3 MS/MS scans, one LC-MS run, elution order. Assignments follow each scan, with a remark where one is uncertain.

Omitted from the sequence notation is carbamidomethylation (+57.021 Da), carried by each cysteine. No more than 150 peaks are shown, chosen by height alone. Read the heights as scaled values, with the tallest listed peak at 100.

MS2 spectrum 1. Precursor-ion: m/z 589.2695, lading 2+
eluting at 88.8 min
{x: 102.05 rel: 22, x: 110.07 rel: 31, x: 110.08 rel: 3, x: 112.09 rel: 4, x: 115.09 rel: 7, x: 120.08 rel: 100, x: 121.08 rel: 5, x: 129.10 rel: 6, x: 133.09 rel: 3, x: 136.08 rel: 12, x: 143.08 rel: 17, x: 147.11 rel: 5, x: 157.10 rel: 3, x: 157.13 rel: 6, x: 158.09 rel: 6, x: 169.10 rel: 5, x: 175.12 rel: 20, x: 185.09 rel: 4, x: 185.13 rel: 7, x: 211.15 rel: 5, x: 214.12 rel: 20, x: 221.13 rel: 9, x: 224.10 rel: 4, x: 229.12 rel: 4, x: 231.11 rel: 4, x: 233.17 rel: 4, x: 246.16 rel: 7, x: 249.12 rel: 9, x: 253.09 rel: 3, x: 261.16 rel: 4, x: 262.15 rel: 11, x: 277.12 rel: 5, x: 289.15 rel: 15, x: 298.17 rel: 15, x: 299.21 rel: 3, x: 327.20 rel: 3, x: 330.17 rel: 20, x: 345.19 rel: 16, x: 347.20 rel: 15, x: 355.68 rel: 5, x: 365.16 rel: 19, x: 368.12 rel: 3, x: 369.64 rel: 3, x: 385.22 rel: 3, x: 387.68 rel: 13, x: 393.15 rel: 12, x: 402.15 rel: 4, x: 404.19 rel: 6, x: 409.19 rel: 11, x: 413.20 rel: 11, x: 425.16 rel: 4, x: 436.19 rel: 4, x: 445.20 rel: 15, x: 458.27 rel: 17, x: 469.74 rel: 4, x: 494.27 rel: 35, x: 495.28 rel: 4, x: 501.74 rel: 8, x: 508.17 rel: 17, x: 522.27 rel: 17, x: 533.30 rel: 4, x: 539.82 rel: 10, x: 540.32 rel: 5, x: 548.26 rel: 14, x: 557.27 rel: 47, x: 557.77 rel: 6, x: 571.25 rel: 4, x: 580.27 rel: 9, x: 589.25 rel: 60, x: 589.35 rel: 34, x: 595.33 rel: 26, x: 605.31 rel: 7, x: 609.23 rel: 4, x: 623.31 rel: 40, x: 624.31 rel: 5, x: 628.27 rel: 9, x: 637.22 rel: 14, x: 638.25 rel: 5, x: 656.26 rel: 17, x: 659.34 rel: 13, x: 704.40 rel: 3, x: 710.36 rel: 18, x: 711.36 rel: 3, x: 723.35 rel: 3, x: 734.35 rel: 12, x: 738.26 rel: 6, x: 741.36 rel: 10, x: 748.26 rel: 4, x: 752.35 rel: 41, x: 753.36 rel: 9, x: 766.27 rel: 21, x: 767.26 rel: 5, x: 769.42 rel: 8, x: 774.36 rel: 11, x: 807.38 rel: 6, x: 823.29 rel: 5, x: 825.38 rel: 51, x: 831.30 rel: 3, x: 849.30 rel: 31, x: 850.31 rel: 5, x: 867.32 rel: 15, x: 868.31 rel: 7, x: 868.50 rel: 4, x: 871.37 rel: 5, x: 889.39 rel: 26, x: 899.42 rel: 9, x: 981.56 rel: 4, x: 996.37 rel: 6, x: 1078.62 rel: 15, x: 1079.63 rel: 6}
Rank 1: [Formyl]-FIDDHIM[Oxidation]SR
Conf.: 0.85
Not ruled out: none found
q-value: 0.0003 | Residues the ladder does not order: none
Fragment ions:
mz,ion
175.12,y1
262.15,y2
409.19,y3
522.27,y4
659.34,y5
330.17,y5^2+
774.36,y6
387.68,y6^2+
889.39,y7
445.20,y7^2+
501.74,y8^2+
289.15,b2
404.19,b3
656.26,b5
158.09,y1-17
345.19,y3-64
458.27,y4-64
595.33,y5-64
298.17,y5-64^2+
710.36,y6-64
825.38,y7-64
871.37,y7-18
413.20,y7-64^2+
436.19,y7-18^2+
469.74,y8-64^2+
638.25,b5-18
261.16,a2
628.27,a5
557.27,parent-64^2+
580.27,parent-18^2+
368.12,int(DDH)
110.07,imm. H
112.09,imm. R-17
120.08,imm. F
121.08,imm. F iso1
557.77,parent-64^2+ iso1
711.36,y6-64 iso1

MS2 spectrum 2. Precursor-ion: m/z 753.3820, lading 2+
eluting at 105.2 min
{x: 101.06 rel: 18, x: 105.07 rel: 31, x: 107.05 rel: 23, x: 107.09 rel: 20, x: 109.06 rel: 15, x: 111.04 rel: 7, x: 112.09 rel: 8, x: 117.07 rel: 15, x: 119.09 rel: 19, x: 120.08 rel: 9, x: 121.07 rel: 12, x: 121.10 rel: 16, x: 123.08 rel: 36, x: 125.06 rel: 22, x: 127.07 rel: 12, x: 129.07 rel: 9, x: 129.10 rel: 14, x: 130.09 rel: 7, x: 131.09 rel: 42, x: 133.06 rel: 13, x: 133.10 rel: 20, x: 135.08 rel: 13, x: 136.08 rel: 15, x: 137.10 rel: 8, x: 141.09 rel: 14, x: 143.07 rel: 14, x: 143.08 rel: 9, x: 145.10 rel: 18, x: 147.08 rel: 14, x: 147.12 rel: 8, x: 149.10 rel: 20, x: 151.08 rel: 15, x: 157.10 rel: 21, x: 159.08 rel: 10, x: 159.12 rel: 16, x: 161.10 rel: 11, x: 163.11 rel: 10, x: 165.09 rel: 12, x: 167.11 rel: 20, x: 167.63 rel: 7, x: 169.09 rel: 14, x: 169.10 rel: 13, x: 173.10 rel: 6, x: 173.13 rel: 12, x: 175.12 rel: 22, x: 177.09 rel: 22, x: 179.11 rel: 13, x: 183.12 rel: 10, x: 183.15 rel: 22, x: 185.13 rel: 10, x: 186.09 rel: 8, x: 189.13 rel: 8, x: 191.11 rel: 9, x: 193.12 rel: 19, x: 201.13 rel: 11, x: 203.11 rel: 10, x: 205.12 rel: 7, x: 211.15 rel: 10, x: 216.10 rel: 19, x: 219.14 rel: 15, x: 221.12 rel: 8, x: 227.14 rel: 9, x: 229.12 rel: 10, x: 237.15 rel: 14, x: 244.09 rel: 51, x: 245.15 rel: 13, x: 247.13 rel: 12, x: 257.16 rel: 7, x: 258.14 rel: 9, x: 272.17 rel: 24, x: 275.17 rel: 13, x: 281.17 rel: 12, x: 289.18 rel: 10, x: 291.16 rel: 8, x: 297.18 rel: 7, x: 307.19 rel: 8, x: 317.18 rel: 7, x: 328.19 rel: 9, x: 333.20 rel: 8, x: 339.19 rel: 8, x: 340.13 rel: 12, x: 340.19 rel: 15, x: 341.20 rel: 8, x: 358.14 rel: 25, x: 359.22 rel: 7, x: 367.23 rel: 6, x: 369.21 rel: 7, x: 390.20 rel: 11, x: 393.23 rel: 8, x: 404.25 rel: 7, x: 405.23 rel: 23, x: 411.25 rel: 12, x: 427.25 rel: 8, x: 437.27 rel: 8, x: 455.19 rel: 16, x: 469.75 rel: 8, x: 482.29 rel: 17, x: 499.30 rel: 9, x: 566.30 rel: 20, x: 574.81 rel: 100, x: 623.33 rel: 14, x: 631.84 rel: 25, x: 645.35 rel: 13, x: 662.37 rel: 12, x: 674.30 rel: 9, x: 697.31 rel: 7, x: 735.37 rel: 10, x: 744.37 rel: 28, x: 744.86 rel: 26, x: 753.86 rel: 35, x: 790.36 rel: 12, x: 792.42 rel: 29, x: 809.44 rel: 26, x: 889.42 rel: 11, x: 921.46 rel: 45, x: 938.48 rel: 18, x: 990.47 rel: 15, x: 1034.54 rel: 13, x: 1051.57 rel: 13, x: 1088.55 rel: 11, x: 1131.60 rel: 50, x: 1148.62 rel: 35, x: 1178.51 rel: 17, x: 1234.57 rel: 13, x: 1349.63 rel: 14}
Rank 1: [Formyl]-SGANPLEFYARPR
Conf.: 0.80
Not ruled out: S[Formyl]GANPLEFYARPR (0.05)
The fragments leave the site open.
Fragment ions for the first candidate:
mz,ion
272.17,y2
499.30,y4
662.37,y5
809.44,y6
405.23,y6^2+
938.48,y7
469.75,y7^2+
1051.57,y8
1148.62,y9
574.81,y9^2+
631.84,y10^2+
244.09,b3
358.14,b4
455.19,b5
697.31,b7
1234.57,b11
411.25,y3-17
482.29,y4-17
645.35,y5-17
792.42,y6-17
921.46,y7-17
1034.54,y8-17
1131.60,y9-17
566.30,y9-17^2+
623.33,y10-17^2+
340.13,b4-18
216.10,a3
744.37,parent-18^2+
183.15,int(PL-28)
186.09,int(AN)
211.15,int(PL)
340.19,int(PLE)
112.09,imm. R-17
120.08,imm. F
136.08,imm. Y

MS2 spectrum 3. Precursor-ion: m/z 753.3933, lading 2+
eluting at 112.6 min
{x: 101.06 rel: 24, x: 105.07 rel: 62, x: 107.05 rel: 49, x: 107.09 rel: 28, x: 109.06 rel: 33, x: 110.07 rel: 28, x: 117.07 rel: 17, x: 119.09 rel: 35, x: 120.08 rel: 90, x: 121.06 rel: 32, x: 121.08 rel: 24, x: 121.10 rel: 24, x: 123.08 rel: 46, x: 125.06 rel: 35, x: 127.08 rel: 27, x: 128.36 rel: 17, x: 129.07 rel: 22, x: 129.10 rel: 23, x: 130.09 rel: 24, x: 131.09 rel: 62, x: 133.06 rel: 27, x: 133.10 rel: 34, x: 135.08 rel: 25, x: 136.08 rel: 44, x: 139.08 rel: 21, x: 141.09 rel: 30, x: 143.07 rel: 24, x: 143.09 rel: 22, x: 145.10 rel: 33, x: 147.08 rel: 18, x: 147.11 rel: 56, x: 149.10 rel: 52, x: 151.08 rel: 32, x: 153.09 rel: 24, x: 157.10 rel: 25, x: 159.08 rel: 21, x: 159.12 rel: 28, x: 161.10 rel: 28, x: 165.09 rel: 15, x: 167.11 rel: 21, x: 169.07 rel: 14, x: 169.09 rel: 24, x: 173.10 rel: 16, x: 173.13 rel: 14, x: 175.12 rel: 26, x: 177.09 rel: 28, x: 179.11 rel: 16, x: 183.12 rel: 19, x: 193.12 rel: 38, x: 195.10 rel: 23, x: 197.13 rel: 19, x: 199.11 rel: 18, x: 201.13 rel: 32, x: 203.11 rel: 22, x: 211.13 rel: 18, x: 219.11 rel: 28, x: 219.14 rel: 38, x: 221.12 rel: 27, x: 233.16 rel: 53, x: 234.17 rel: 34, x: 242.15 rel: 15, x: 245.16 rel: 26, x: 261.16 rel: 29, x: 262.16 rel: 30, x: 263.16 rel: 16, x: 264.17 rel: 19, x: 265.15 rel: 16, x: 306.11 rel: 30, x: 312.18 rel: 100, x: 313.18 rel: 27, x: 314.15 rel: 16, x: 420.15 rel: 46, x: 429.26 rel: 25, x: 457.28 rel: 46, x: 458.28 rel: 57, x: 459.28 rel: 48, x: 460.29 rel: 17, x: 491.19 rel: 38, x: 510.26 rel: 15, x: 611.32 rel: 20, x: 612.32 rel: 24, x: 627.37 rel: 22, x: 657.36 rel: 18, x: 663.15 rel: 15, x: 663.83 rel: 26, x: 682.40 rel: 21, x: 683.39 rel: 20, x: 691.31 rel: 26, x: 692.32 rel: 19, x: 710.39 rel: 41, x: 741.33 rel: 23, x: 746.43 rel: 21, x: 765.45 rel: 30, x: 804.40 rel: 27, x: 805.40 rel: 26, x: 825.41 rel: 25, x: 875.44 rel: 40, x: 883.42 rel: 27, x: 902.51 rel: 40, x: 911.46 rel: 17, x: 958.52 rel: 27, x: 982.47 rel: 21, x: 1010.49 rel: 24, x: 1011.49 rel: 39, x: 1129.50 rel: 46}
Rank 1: [Formyl]-YNNAIHAAYTIVK
Conf.: 0.90
Not ruled out: none found
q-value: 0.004 | Residues the ladder does not order: Y1-N2, Y9-V12
Fragment ions:
mz,ion
147.11,y1
765.45,y7
902.51,y8
306.11,b2
420.15,b3
491.19,b4
741.33,b6
883.42,b8
129.10,y1-18
130.09,y1-17
1129.50,b10-18
110.07,imm. H
136.08,imm. Y

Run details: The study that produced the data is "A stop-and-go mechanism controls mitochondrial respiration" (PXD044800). Sample origin: Saccharomyces cerevisiae. Proteolysis: trypsin. The spectra were recorded on Orbitrap Exploris 480.